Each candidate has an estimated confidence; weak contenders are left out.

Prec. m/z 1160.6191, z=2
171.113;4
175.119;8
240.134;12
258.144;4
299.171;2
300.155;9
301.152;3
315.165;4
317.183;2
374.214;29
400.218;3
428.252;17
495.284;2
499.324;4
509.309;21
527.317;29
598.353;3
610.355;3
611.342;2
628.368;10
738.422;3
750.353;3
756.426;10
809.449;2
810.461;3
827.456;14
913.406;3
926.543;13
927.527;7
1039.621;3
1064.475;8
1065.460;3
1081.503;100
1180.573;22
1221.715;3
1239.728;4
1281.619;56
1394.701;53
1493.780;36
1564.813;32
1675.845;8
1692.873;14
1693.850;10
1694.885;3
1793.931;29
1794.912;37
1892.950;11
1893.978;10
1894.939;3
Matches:
  LGEKVTQAVITVPAYFNDAQR (99%)
Molecular formula: C104H166N28O32
Calculated monoisotopic mass: 2319.2223 Da
Explained intensity: 86%
Precursor neutral mass: 2319.224 Da
Identified fragments:
b2 171.113
y1 175.119
internal EK-H2O 240.134
internal EK 258.144
internal QAV 299.171
b3 300.155
internal TQA 301.152
internal GEK 315.165
y3 374.214
internal VTQA 400.218
b4 428.252
a5 499.324
b5-H2O 509.309
b5 527.317
b6-H2O 610.355
b6-NH3 611.342
b6 628.368
b7-H2O 738.422
y6 750.353
b7 756.426
b8-H2O 809.449
b8 827.456
y7 913.406
b9 926.543
b10 1039.621
y9-NH3 1064.475
y9 1081.503
y10 1180.573
b12-H2O 1221.715
b12 1239.728
y11 1281.619
y12 1394.701
y13 1493.780
y14 1564.813
y15-NH3 1675.845
y15 1692.873
y16 1793.931

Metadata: Organism(s): Hyphomicrobium sp. MC8b. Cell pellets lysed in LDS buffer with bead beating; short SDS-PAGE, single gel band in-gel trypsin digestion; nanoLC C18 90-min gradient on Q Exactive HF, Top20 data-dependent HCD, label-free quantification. Sample conditions: strain: MC8b; material: cells; medium: mineral minimal medium; time: exponential phase; genome: PRJEB40967. Cleavage enzyme: trypsin. Measurements were performed with Q Exactive HF as the instrument.